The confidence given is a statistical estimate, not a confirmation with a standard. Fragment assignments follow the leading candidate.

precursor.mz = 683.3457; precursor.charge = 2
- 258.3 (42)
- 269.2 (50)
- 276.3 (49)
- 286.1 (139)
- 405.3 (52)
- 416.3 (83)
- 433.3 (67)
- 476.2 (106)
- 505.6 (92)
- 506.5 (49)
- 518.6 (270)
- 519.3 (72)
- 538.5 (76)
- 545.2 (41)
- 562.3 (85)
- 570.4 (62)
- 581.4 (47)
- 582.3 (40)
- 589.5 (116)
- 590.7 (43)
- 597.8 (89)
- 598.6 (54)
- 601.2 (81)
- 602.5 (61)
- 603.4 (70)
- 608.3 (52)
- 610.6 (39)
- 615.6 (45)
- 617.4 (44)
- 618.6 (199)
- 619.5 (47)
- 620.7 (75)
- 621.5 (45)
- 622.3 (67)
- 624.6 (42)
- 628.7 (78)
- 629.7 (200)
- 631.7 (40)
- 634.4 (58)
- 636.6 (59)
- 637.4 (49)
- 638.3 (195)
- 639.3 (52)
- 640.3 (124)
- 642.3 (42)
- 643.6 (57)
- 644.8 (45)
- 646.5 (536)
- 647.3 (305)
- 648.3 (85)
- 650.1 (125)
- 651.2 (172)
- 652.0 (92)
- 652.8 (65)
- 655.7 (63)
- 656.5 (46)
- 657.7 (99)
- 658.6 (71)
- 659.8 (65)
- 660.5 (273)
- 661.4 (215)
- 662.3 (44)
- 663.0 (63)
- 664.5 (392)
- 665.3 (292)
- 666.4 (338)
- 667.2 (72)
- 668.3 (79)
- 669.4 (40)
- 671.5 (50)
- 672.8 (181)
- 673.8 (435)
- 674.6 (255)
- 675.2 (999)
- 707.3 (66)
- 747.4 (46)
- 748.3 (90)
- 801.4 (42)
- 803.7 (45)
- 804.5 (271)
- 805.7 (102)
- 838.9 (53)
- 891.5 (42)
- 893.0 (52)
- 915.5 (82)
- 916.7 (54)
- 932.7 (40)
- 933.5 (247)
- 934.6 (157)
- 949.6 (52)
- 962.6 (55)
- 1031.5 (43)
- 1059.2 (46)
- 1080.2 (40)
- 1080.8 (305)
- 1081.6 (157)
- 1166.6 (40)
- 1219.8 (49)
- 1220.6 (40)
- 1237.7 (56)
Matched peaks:
276.3	y_2 +EK
505.6	y_4 +TK
618.6	y_5 +I
747.4	y_6 +E
804.5	y_7 +G
933.5	y_8 +E
1080.8	y_9 +F
597.8	y_10++ +N
286.1	b_2 +[Carbamidomethyl]-NN
433.3	b_3 +F
562.3	b_4 +E
748.3	b_6 +GE
962.6	b_8 +IT
1219.8	b_10 +KE
915.5	y_8-H2O
269.2	b_2-NH3
416.3	b_3-NH3
545.2	b_4-NH3
405.3	a_3
675.2	parent-NH3++
805.7	y_7 iso1
916.7	y_8-H2O iso1
934.6	y_8 iso1
1081.6	y_9 iso1
Assignment: [Carbamidomethyl]-NNFEGEITKEK, likely
Precursor neutral mass: 1364.677 Da

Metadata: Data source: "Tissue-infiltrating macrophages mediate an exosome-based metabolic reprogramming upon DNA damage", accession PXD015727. The sample originates from Mus musculus. The sample: run type: fraction series; material: bone marrow-derived macrophage conditioned medium; medium: serum-free medium; time: 24 hours culture; extract: SDS-PAGE gel slices, in-gel trypsin digest. The proteins had been digested by trypsin. The instrument in this experiment was LTQ Orbitrap. Fragments were measured at unit resolution, so match them within 0.5 m/z.